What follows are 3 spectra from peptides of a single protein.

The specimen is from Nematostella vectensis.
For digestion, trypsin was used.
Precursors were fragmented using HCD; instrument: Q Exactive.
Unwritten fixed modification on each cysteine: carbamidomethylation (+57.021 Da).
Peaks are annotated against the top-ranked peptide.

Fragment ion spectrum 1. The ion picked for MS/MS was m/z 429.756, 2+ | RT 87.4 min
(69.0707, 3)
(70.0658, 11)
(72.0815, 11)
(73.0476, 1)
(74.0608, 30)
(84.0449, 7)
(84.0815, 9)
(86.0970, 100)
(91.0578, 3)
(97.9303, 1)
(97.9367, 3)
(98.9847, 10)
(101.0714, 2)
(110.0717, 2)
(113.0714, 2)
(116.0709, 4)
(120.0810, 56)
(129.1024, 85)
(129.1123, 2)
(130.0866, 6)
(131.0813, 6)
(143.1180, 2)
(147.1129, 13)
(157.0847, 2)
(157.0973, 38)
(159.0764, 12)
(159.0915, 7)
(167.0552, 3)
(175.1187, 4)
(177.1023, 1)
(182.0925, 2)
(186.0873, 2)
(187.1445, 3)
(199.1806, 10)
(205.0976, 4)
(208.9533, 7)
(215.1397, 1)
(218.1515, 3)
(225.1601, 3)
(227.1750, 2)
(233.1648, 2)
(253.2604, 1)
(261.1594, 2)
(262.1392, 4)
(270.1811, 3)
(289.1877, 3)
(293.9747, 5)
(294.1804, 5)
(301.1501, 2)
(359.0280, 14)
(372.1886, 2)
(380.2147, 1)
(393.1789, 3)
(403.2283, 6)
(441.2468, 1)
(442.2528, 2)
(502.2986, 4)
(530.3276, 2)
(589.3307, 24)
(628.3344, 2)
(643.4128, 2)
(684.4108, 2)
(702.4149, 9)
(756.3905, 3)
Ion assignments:
147.1129: y1
218.1515: y2
289.1877: y3
403.2283: y4
502.2986: y5
589.3307: y6
702.4149: y7
157.0973: b1
270.1811: b2
130.0866: y1-NH3
684.4108: y7-H2O
129.1024: a1
186.0873: internal-NA
301.1501: internal-SVN
372.1886: internal-SVNA
72.0815: immonium V
84.0815: immonium K-NH3
86.0970: immonium L/I
Rank 1: [Carbamyl]-ILSVNAAK (probable, 90%)

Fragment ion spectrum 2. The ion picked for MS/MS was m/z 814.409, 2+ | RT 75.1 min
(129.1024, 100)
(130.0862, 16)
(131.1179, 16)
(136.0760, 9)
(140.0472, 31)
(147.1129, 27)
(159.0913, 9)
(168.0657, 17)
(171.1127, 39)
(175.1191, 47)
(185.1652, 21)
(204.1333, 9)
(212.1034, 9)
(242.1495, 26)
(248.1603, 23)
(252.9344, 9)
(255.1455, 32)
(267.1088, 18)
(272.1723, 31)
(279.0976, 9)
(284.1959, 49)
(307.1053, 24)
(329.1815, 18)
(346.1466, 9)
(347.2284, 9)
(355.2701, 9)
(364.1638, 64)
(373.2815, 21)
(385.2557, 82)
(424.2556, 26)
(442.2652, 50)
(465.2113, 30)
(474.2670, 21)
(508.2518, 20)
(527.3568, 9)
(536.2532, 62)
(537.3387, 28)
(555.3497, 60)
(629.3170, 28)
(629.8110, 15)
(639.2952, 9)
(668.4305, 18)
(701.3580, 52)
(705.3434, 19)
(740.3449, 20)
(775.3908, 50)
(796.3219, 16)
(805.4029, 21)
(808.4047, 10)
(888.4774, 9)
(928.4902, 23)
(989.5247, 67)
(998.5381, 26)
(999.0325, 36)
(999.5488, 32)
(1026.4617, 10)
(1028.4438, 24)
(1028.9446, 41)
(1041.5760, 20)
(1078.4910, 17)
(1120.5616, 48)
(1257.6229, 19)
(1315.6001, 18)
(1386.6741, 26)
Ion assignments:
175.1191: y1
474.2670: y4
775.3908: y7
888.4774: y8
989.5247: y9
1120.5616: y10
1257.6229: y11
629.3170: y11++
1386.6741: y12
242.1495: b2
508.2518: b4
639.2952: b5
740.3449: b6
805.4029: p-H2O++
Rank 1: IQEHMTISVDELGR (confident, 99%)

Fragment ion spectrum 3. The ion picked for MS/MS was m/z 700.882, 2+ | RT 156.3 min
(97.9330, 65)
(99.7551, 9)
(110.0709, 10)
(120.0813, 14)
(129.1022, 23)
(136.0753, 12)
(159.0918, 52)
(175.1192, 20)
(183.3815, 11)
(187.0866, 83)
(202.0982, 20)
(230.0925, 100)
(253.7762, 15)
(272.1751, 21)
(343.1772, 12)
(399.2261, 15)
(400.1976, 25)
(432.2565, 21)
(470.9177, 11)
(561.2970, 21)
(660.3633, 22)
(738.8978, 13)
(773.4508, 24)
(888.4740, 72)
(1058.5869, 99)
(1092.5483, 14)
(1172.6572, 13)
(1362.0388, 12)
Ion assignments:
175.1192: y1
432.2565: y4
561.2970: y5
660.3633: y6
773.4508: y7
888.4740: y8
1058.5869: y10
230.0925: b1
343.1772: b2
400.1976: b3
202.0982: a1
399.2261: internal-IGLD
159.0918: immonium W
Rank 1: [Carbamyl]-WIGLDLVEGTVR (probable, 90%)

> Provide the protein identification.
T-complex protein 1 subunit alpha (NEMVEDRAFT_v1g109595, A7S924).

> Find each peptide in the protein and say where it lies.
IQEHMTISVDELGR (82-95), ILSVNAAK (401-408), WIGLDLVEGTVR (435-446).

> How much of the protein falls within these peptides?
34/504 residues (7%).